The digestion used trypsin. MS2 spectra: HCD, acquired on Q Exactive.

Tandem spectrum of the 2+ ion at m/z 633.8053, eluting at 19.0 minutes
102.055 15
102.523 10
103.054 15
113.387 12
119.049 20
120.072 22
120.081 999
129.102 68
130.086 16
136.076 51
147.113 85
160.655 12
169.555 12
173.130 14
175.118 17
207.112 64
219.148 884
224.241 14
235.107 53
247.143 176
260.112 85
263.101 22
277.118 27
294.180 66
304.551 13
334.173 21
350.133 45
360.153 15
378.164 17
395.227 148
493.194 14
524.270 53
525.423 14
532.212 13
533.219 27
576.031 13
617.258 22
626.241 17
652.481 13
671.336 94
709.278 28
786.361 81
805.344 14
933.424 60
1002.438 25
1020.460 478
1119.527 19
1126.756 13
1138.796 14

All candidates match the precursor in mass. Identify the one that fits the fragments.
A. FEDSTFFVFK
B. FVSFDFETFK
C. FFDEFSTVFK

The answer is B, FVSFDFETFK.

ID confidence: very strong
Identified fragments: immonium F at 120.081 | a(2) at 219.148 | y(8) at 1020.460 | b(2) at 247.143 | y(3) at 395.227 | y(5) at 671.336 | y(1) at 147.113 | y(6) at 786.361 | y(1)-H2O at 129.102 | y(2) at 294.180 | int. SF-CO at 207.112 | y(7) at 933.424 | int. SF at 235.107 | y(4) at 524.270 | int. SFD at 350.133 | int. FE at 277.118 | y(8)-H2O at 1002.438 | int. FD at 263.101 | b(3) at 334.173 | y(9) at 1119.527 | int. FET at 378.164 | y(1)-NH3 at 130.086 | immonium E at 102.055 | int. FET-H2O at 360.153